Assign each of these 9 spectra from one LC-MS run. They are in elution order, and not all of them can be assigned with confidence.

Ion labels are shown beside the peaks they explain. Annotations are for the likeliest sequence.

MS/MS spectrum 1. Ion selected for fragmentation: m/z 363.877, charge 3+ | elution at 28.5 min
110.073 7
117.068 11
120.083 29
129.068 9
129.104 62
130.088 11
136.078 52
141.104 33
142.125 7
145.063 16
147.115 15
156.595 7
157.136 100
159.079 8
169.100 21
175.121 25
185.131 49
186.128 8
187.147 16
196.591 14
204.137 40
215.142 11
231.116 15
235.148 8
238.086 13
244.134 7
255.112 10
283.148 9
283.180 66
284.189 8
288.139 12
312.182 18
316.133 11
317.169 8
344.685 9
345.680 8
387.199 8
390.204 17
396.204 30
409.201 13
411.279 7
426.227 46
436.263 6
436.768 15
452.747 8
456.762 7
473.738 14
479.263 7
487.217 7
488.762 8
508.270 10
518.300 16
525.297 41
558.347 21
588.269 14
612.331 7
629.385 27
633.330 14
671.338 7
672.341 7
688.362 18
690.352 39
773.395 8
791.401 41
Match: no confident match

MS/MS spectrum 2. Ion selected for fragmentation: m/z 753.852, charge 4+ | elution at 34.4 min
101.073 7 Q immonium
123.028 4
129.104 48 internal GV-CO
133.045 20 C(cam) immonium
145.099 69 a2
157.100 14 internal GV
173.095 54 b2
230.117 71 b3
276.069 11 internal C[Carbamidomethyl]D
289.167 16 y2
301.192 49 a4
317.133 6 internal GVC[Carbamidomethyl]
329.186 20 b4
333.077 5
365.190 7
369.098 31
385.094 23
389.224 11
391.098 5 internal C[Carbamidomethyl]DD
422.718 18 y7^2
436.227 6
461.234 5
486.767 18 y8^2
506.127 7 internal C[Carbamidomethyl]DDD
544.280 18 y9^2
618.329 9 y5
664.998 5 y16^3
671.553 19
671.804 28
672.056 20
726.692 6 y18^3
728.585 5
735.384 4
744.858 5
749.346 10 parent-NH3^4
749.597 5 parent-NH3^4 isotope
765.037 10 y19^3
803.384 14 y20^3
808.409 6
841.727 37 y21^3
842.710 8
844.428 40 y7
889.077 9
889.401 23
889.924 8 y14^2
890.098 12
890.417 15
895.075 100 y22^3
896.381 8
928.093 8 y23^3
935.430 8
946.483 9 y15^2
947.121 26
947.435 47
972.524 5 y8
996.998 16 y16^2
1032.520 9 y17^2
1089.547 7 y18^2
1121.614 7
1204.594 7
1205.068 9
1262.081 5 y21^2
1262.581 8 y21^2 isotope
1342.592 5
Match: TAGVC[Carbamidomethyl]DDDNATLYQREDDKPETVENR as its M+1 isotope
Probability: 0.95
Other possibilities: TAGVC[Carbamidomethyl]DDDN[Deamidated]ATLYQREDDKPETVENR (0.05)
The 1 Da shift has two readings: isotope or deamidation.

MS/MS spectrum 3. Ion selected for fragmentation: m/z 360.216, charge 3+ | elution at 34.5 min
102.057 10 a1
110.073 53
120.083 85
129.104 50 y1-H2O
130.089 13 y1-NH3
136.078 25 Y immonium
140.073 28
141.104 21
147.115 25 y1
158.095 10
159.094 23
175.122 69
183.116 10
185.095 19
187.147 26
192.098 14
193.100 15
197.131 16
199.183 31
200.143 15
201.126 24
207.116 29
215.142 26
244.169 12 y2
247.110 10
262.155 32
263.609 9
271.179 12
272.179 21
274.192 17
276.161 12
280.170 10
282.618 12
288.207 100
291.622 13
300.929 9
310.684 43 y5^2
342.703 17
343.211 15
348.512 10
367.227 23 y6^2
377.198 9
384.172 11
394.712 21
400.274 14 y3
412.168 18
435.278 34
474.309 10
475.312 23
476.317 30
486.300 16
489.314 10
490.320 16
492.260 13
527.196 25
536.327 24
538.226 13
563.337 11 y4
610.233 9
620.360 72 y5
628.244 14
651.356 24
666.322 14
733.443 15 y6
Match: ETIIGYRPK as its M+2 isotope
Probability: 0.99

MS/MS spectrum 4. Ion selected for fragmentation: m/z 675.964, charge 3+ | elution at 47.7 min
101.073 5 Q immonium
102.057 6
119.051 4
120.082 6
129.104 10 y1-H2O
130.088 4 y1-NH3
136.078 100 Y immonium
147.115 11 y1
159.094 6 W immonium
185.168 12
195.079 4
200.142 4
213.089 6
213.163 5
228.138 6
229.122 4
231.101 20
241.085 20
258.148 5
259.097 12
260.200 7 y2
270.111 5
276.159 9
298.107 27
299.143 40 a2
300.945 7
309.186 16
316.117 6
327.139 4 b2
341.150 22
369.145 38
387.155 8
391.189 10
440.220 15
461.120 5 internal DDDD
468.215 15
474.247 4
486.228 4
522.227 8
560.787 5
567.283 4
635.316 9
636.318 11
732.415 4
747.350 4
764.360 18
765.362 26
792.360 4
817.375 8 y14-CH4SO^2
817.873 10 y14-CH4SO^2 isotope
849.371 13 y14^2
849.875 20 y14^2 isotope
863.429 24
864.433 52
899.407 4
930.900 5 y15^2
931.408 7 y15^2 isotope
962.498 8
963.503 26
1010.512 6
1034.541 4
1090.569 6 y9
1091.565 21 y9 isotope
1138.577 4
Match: YYDDDDM[Oxidation]WDKAQAMLK as its M+2 isotope
Probability: 0.45
Other possibilities: YYDDDDMWDKAQAM[Oxidation]LK as its M+2 isotope (0.05); anything else (0.50)
The site of the modification is ambiguous.

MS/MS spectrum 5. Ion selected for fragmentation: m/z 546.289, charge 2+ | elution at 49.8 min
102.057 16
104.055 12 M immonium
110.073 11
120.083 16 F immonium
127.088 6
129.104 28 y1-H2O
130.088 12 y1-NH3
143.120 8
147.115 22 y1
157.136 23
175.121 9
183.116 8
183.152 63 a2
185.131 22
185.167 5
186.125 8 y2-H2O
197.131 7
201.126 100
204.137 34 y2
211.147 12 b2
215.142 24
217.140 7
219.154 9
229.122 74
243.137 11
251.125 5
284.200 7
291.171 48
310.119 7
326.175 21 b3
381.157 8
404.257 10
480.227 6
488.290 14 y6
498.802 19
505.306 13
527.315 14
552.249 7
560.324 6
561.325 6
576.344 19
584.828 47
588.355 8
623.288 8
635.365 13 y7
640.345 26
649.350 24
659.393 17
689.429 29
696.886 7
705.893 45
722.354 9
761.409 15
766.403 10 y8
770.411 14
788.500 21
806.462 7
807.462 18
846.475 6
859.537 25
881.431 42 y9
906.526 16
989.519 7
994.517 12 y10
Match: PIDMFGGGIGK
Probability: 0.99

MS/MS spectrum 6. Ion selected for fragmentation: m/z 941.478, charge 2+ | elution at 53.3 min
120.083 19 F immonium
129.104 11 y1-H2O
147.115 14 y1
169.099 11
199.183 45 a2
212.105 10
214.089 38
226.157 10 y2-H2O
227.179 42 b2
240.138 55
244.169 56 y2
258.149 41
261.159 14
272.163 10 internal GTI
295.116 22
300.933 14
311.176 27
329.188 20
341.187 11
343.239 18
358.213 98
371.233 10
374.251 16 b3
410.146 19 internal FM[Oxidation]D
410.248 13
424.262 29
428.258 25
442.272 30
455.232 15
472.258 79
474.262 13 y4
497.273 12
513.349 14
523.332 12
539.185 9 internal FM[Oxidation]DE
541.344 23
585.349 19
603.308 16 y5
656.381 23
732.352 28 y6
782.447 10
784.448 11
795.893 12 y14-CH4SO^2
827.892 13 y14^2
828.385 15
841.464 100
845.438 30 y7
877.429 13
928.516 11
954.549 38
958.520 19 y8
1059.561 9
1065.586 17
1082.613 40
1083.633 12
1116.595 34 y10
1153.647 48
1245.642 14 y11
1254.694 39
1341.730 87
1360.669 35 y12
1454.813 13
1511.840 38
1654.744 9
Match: IIFM[Oxidation]DEGTIIEETEPK as its M+1 isotope
Probability: 0.99

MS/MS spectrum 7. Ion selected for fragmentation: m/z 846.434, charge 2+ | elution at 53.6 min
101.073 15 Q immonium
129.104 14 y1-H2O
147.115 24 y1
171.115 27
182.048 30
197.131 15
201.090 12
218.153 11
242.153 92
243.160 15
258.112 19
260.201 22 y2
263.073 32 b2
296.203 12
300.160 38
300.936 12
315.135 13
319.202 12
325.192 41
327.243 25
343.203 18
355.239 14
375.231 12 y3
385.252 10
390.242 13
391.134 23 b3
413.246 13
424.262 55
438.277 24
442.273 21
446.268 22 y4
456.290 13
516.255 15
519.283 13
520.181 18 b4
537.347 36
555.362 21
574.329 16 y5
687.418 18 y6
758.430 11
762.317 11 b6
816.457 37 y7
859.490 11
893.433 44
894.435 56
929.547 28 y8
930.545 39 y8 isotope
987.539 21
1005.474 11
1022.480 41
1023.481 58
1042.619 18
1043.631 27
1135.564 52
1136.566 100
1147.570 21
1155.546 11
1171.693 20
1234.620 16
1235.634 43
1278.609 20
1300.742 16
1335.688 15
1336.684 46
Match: DM[Oxidation]QEQ[Deamidated]LIELQADLK as its M+1 isotope
Probability: 0.70
Other possibilities: DM[Oxidation]QEQLIELQADLK as its M+2 isotope (0.20)
The 1 Da shift has two readings: isotope or deamidation.

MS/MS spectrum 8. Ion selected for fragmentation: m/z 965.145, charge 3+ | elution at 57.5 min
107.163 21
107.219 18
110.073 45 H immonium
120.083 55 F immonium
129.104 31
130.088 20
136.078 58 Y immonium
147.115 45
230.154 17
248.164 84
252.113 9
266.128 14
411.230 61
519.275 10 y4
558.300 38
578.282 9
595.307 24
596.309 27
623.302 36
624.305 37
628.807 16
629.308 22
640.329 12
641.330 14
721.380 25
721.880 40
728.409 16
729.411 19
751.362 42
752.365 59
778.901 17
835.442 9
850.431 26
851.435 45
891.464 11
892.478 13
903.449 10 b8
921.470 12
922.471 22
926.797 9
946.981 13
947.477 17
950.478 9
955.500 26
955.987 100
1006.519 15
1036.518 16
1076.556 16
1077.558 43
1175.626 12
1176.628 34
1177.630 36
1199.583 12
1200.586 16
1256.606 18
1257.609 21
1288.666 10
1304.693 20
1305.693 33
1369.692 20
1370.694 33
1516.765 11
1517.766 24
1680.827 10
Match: YTHYAPVAPAYLVDGTTDYFQAC[Carbamidomethyl]IR as its M+1 isotope
Probability: 0.55
Other possibilities: PLFDDKQQAEGLDYFYFEVKPSEK (0.10); anything else (0.35)
More than one sequence is compatible with the scan.

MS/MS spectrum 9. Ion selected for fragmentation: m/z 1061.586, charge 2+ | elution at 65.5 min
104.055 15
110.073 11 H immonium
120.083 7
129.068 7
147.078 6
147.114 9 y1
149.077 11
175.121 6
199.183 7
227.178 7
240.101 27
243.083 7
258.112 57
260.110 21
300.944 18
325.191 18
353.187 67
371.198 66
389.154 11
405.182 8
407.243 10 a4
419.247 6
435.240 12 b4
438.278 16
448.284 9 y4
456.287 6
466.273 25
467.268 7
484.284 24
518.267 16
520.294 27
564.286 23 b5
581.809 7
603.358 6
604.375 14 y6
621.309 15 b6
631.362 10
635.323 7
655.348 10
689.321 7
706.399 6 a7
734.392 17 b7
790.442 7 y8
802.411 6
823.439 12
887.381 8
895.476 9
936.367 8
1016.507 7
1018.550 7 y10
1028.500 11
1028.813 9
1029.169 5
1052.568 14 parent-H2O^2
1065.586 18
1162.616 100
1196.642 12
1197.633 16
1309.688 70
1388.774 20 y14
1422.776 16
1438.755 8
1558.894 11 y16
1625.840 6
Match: [Formyl]-VLGHEGIGTVIEVADGVTSLK
Probability: 0.35
Other possibilities: anything else (0.65)

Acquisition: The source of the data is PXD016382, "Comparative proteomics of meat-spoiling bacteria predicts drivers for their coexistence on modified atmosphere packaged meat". Conditions of this sample: material: bacterial cells; medium: meat simulation medium; time: exponential growth phase. The digesting enzyme was trypsin. Mass spectrometer: Q Exactive HF-X. Fragmentation method: HCD.